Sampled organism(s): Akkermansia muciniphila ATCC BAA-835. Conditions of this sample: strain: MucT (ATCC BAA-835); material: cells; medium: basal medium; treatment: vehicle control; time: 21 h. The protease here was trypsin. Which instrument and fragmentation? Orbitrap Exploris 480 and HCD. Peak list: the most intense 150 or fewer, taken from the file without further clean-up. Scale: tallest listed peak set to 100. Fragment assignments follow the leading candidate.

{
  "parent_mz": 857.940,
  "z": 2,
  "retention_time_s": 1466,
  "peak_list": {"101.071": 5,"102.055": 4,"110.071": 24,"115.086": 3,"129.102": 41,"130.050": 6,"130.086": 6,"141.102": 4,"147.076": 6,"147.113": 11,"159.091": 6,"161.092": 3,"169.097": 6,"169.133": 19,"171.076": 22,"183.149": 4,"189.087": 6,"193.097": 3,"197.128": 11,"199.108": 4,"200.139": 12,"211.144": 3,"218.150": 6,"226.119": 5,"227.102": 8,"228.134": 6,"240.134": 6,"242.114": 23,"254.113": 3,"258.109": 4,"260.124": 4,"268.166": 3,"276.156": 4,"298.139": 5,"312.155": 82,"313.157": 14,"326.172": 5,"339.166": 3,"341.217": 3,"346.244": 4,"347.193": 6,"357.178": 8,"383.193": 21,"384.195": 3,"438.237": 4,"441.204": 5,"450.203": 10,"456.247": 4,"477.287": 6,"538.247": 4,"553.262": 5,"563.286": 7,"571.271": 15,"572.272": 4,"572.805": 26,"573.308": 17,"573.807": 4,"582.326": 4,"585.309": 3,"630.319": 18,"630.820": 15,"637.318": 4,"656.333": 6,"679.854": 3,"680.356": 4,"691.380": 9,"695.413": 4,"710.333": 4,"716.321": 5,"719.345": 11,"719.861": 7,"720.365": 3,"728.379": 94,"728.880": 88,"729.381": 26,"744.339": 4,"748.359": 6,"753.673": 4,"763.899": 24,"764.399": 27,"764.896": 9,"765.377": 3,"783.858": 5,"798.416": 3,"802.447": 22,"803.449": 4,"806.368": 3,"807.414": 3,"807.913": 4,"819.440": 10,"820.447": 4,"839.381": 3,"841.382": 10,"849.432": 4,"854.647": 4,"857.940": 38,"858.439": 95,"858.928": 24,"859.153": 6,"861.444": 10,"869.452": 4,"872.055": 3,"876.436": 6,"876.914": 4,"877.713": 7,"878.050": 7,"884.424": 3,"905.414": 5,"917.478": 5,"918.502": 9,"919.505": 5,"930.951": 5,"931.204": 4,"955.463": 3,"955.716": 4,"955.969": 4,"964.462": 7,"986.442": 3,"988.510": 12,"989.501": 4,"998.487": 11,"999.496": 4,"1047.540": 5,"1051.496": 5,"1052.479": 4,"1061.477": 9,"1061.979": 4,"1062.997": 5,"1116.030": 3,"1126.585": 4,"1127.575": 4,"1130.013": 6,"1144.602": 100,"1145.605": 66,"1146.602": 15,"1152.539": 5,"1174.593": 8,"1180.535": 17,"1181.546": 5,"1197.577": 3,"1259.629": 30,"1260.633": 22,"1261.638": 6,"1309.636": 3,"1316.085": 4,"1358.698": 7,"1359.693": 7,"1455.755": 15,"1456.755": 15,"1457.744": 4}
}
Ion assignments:
101.071	Q immonium
102.055	E immonium
129.102	y1-H2O
130.086	y1-NH3
141.102	int. AP-CO
147.113	y1
161.092	a2
169.097	int. AP
169.133	int. PV-CO
171.076	b2-H2O
189.087	b2
197.128	int. PV
199.108	int. PE-CO
200.139	int. VQ-CO
227.102	int. PE
228.134	int. VQ
242.114	b3-H2O
260.124	b3
268.166	int. APV
276.156	y2
312.155	int. PVD
313.157	int. PVD isotope
326.172	int. PEV
339.166	b4-H2O
347.193	y3
357.178	b4
383.193	int. APVD
384.195	int. APVD isotope
438.237	b5-H2O
450.203	y4
456.247	b5
538.247	int. PVDPE
553.262	b6-H2O
563.286	y5
571.271	b6
572.272	b6 isotope
572.805	y10²⁺
573.308	y10²⁺ isotope
573.807	y10²⁺ 2nd isotope
582.326	int. PEVQK
630.319	y11²⁺
630.820	y11²⁺ isotope
637.318	int. PVDPEV
679.854	y12²⁺
680.356	y12²⁺ isotope
691.380	y6
695.413	int. PEVQKL
719.861	y13-NH3²⁺
720.365	y13-NH3²⁺ isotope
728.379	y13²⁺
728.880	y13²⁺ isotope
729.381	y13²⁺ 2nd isotope
763.899	y14²⁺
764.399	y14²⁺ isotope
764.896	y14²⁺ 2nd isotope
798.416	y15-H2O²⁺
807.414	y15²⁺
807.913	y15²⁺ isotope
819.440	y7
820.447	y7 isotope
849.432	prec-NH3²⁺
857.940	prec²⁺
918.502	y8
919.505	y8 isotope
1126.585	y10-H2O
1127.575	y10-NH3
1144.602	y10
1145.605	y10 isotope
1146.602	y10 2nd isotope
1259.629	y11
1260.633	y11 isotope
1261.638	y11 2nd isotope
1358.698	y12
1359.693	y12 isotope
1455.755	y13
1456.755	y13 isotope
Sequence: TSAPVDPEVQKLCAEK (99%)
Chemical formula: C73H123N19O26S
Matched intensity: 68%
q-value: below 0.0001
Protein: Methylmalonyl-CoA carboxytransferase (Amuc_2034, B2UP73)
Location: 376-391
Likely also present: VEDRTFICSEKEEDAGPTNHWADPVEMKAK, charge 4, m/z 858.90; its peaks: y2 218.150, y3 346.244, y4 477.287, b6 748.359, y7 802.447, b7 861.444, y8 917.478, b8 964.462, y9 988.510, y10 1174.593, b10 1180.535